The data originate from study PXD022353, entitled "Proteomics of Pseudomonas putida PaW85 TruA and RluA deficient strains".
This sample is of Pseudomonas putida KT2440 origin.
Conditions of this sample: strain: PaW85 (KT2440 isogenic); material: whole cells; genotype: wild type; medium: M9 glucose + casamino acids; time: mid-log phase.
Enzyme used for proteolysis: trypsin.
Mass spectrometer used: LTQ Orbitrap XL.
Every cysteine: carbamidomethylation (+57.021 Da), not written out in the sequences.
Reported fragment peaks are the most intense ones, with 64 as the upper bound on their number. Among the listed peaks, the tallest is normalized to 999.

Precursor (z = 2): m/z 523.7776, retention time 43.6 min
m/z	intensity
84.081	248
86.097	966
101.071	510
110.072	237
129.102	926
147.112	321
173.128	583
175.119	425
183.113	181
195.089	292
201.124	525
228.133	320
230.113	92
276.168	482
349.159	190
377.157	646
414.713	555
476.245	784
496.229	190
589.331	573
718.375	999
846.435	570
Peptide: VTQEIAETR - 0.99
Mass error: +0.2 ppm; Bonds covered: 6 of 8; Order not shown by the fragments: V1-T2, A6-E7
Fragment matches: 86.10 imm. L/I, 101.07 imm. Q, 173.13 a2, 175.12 y1, 183.11 b2-H2O, 201.12 b2, 230.11 y4-NH3++, 276.17 y2, 414.71 y7-H2O++, 476.25 y4, 589.33 y5, 718.38 y6, 846.44 y7